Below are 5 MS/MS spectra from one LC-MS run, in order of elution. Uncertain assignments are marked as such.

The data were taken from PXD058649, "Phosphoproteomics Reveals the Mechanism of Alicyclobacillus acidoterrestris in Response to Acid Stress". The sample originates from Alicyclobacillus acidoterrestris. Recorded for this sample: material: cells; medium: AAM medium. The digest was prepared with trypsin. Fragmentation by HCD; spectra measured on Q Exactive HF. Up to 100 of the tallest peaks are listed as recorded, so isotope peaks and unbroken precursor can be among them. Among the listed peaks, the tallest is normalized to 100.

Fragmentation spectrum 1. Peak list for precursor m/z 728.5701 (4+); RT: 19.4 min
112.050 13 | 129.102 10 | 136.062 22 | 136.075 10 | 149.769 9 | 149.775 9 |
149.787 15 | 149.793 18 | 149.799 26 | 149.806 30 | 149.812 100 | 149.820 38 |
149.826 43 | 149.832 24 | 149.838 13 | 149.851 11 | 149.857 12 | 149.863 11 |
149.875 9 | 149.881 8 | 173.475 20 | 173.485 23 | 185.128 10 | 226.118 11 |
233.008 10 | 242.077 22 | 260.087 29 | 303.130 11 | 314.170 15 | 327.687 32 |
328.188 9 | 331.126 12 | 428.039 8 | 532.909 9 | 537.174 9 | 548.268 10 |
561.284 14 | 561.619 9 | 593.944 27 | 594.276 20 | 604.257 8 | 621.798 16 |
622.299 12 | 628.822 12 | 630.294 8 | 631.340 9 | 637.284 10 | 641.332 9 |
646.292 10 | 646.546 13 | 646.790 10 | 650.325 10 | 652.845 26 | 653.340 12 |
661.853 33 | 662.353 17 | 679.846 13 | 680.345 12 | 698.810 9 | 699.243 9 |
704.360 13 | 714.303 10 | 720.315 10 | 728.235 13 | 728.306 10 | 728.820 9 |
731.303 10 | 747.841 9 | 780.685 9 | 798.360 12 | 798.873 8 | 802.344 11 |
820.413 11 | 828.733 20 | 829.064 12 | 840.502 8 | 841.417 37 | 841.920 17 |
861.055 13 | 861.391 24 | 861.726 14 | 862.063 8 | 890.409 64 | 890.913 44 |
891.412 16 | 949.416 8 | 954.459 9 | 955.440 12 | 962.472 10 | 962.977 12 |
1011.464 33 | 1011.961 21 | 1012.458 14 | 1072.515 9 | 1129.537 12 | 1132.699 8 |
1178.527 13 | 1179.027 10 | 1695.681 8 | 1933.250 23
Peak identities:
- Y immonium, 136.075
- internal GAP, 226.118
- b3-H2O, 242.077
- b3, 260.087
- a4, 303.130
- y5^2, 327.687
- y5^2 isotope, 328.188
- b4, 331.126
- y15^3, 593.944
- y15^3 isotope, 594.276
- y12^2, 747.841
- y13^2, 798.360
- y15-H3PO4^2, 841.417
- y15-H3PO4^2 isotope, 841.920
- y25^3, 861.055
- y25^3 isotope, 861.391
- y25^3 2nd isotope, 861.726
- y25^3 3rd isotope, 862.063
- y15^2, 890.409
- y15^2 isotope, 890.913
- y15^2 2nd isotope, 891.412
- y17^2, 954.459
- y19-H3PO4^2, 962.472
- y19-H3PO4^2 isotope, 962.977
- y19^2, 1011.464
- y19^2 isotope, 1011.961
- y19^2 2nd isotope, 1012.458
- y21-H3PO4^2, 1072.515
- y23-H3PO4^2, 1129.537
- y23^2, 1178.527
- y23^2 isotope, 1179.027
Match: GSDAPQGGGYGGGAPSTSTNTNRS[+79.9663]PRPER [uncertain] or GSDAPQGGGYGGGAPSTS[+79.9663]TNTNRSPRPER [outside chance] or GSDAPQGGGYGGGAPSTST[+79.9663]NTNRSPRPER [outside chance]

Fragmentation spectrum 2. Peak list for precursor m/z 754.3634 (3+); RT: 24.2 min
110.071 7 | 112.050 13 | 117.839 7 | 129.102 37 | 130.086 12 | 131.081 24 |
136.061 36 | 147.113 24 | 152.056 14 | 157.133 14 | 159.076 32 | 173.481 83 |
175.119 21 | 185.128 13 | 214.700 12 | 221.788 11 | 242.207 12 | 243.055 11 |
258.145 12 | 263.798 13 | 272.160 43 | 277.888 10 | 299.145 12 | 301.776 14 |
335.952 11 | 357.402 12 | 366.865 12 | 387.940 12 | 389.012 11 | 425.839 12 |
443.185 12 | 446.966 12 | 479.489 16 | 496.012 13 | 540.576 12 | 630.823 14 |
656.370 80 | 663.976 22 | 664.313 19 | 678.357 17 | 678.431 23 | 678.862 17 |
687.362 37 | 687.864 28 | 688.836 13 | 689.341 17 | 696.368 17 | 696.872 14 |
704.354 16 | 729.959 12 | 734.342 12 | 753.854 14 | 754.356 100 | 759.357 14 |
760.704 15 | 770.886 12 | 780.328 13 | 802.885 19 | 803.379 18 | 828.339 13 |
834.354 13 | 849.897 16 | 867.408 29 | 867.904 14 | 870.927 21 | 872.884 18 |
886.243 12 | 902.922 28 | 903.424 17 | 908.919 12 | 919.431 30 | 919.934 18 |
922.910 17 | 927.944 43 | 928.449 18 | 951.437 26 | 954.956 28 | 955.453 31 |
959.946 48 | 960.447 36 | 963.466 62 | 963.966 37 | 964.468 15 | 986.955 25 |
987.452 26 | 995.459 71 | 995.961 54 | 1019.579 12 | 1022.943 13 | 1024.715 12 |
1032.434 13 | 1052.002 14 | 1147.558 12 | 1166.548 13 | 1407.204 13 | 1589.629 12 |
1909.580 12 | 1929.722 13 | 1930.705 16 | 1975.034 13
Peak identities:
- H immonium, 110.071
- y1-H2O, 129.102
- y1-NH3, 130.086
- a2, 131.081
- y1, 147.113
- b2, 159.076
- b3, 272.160
- y17^3, 663.976
- y17^3 isotope, 664.313
- y5, 678.431
- y11^2, 688.836
- y11^2 isotope, 689.341
- precursor^3, 754.356
- y13-CH4SO^2, 770.886
- y13^2, 802.885
- y14^2, 867.408
- y14^2 isotope, 867.904
- y15-CH4SO^2, 870.927
- y15^2, 902.922
- y15^2 isotope, 903.424
- y16-CH4SO^2, 927.944
- y16-CH4SO^2 isotope, 928.449
- y16-NH3^2, 951.437
- y16^2, 959.946
- y16^2 isotope, 960.447
- y17-CH4SO^2, 963.466
- y17-CH4SO^2 isotope, 963.966
- y17-CH4SO^2 2nd isotope, 964.468
- y17-NH3^2, 986.955
- y17-NH3^2 isotope, 987.452
- y17^2, 995.459
- y17^2 isotope, 995.961
- y18^2, 1052.002
Match: SAIANAENNHNM[+15.9949]NADRLYVK [probable]

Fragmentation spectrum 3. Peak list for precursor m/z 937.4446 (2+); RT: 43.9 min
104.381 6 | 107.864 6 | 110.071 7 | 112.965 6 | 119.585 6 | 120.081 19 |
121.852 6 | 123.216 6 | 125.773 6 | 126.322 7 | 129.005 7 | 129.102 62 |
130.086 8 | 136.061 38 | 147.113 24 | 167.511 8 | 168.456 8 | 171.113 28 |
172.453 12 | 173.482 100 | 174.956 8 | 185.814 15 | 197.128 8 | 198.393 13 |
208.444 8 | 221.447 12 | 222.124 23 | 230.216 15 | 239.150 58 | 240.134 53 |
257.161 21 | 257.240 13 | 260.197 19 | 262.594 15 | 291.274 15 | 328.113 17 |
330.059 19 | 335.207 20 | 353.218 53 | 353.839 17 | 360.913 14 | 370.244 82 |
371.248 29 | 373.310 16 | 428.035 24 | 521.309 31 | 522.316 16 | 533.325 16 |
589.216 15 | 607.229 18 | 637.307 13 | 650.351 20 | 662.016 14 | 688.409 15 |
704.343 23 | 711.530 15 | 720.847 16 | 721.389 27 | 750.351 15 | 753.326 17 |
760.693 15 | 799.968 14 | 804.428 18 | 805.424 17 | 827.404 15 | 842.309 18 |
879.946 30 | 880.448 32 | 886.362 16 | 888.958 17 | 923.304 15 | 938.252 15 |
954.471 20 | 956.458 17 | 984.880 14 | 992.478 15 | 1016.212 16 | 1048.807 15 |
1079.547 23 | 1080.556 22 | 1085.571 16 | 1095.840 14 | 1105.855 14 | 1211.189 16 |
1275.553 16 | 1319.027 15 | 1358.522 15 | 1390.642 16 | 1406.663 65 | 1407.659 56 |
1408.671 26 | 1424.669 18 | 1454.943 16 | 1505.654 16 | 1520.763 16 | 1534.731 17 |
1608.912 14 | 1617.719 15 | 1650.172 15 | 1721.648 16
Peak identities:
- F immonium, 120.081
- y1-H2O, 129.102
- y1-NH3, 130.086
- y1, 147.113
- b2-H2O, 239.150
- b2-NH3, 240.134
- b2, 257.161
- y2, 260.197
- internal PDD, 328.113
- b3-NH3, 353.218
- b3, 370.244
- b3 isotope, 371.248
- y4, 521.309
- y4 isotope, 522.316
- y5, 650.351
- y6, 721.389
- y7-H3PO4, 804.428
- b8-H2O, 954.471
- y9-H3PO4, 1079.547
- y9-H3PO4 isotope, 1080.556
- y12-H3PO4, 1406.663
- y12-H3PO4 isotope, 1407.659
- y12-H3PO4 2nd isotope, 1408.671
- y13, 1617.719
Match: QKLPDDFQT[+79.9663]AEFNLK [probable]

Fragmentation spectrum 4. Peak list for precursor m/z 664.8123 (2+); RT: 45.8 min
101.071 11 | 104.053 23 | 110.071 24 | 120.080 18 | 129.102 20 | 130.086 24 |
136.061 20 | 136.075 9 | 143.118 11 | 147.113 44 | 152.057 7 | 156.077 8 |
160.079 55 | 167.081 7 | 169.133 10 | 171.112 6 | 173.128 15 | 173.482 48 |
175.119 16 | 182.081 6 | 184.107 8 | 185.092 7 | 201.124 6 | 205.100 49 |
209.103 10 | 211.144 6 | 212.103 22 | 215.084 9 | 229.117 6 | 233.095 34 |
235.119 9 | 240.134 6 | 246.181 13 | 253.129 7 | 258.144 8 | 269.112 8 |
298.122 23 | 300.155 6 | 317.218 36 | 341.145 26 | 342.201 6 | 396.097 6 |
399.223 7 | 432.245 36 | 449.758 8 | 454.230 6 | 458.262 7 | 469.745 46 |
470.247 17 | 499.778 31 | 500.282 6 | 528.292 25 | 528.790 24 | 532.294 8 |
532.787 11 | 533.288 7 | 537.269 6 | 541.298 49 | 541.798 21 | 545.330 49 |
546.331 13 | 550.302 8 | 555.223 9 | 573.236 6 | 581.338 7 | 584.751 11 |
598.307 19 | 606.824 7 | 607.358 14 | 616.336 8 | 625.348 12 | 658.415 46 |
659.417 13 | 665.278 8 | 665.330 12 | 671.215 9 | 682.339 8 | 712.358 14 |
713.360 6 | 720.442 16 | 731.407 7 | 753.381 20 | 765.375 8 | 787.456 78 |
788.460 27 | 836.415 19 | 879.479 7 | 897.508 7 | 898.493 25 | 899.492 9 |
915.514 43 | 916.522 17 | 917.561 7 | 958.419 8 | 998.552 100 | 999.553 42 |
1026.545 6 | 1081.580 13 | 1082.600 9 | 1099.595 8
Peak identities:
- Q immonium, 101.071
- M immonium, 104.053
- y1-H2O, 129.102
- y1-NH3, 130.086
- internal AV-CO, 143.118
- y1, 147.113
- internal AV, 171.112
- internal LD-CO, 201.124
- a2, 205.100
- b2-H2O, 215.084
- internal LD, 229.117
- b2, 233.095
- y2, 246.181
- internal LDA, 300.155
- y3, 317.218
- internal ILD, 342.201
- b3-H2O, 396.097
- internal LDAV, 399.223
- y4, 432.245
- y8^2, 458.262
- y9-H3PO4^2, 499.778
- y9-H3PO4^2 isotope, 500.282
- y5, 545.330
- y5 isotope, 546.331
- y10-H3PO4^2, 550.302
- b5-H3PO4, 573.236
- y6, 658.415
- y6 isotope, 659.417
- b5, 671.215
- y7, 787.456
- y7 isotope, 788.460
- y8-H2O, 897.508
- y8-NH3, 898.493
- y8-NH3 isotope, 899.492
- y8, 915.514
- y8 isotope, 916.522
- y9-H3PO4, 998.552
- y9-H3PO4 isotope, 999.553
- y10-H3PO4, 1099.595
Match: MTT[+79.9663]QEILDAVK [secure]

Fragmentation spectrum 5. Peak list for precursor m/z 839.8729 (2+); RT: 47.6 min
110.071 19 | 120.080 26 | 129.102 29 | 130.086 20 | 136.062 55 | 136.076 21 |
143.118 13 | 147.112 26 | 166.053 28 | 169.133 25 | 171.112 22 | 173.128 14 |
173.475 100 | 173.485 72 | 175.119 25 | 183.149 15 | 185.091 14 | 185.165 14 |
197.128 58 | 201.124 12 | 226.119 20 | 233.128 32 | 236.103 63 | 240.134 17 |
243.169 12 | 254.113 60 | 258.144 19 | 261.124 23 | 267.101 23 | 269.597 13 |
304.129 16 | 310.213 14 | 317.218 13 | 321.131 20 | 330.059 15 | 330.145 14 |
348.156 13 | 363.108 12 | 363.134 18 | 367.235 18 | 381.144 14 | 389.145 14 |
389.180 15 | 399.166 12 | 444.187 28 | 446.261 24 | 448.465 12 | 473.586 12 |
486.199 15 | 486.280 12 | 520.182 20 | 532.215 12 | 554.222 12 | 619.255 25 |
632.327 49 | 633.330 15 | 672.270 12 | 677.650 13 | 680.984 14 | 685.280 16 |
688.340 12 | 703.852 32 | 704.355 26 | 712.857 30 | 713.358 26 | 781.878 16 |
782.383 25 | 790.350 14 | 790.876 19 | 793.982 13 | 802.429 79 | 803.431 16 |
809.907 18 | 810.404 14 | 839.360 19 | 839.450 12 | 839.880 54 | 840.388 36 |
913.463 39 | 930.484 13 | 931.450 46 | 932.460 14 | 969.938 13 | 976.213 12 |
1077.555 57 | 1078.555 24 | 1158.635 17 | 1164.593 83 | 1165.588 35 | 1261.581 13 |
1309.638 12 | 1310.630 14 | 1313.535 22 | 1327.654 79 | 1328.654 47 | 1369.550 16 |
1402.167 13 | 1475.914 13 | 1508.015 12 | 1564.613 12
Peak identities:
- F immonium, 120.080
- y1-H2O, 129.102
- y1-NH3, 130.086
- Y immonium, 136.076
- y1, 147.112
- y2-NH3, 243.169
- b3-H3PO4, 254.113
- y3, 317.218
- internal PYS-H2O, 330.145
- internal PYS, 348.156
- y4, 446.261
- y6, 632.327
- y6 isotope, 633.330
- y13-H2O^2, 703.852
- y13-H2O^2 isotope, 704.355
- y13^2, 712.857
- y13^2 isotope, 713.358
- precursor-H3PO4^2, 790.876
- y8, 802.429
- y8 isotope, 803.431
- y9-NH3, 913.463
- y9, 930.484
- y10, 1077.555
- y10 isotope, 1078.555
- y11, 1164.593
- y11 isotope, 1165.588
- y12-H2O, 1309.638
- y12-NH3, 1310.630
- y12, 1327.654
- y12 isotope, 1328.654
Match: SS[+79.9663]PYSFQGLGEEGLK [favoured] or S[+79.9663]SPYSFQGLGEEGLK [outside chance]